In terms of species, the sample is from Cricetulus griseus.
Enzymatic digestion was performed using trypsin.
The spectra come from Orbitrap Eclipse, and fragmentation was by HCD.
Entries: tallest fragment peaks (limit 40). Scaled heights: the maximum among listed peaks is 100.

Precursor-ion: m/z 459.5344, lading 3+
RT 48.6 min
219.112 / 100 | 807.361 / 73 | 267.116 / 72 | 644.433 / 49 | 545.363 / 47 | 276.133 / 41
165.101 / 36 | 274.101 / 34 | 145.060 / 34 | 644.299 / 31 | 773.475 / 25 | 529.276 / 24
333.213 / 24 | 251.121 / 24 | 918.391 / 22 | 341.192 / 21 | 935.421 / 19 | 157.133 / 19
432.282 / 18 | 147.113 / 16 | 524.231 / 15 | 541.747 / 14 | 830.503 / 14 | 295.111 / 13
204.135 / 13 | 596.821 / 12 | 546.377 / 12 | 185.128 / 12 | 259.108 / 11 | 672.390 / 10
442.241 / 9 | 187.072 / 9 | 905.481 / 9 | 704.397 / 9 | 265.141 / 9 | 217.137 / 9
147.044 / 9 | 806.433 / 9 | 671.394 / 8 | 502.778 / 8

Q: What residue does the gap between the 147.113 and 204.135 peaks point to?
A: For a gap of 57.022, the match is glycine (G), with residue mass 57.021.

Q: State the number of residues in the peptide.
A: 11 amino acid residues.

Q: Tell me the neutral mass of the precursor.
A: It is 1375.581 Da, since (m/z − 1.00728) × 3 gives that value.

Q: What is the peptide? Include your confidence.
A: YMFQYDSTHGK
How sure: 99%

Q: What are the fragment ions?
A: y7 807.361; a2 267.116; y6 644.299; y5 529.276; y8-NH3 918.391; y3 341.192; y8 935.421; y1 147.113; y9 2+ 541.747; b2 295.111; y2 204.135; y4 442.241; y5 2+ 265.141

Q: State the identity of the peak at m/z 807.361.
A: m/z 807.361 is y7: the last 7 residues (YDSTHGK), charge 1+.

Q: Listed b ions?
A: b2.

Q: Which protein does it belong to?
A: Glyceraldehyde-3-phosphate dehydrogenase (GAPDH, P17244), residues 43 to 53 (shared; other genes: 26).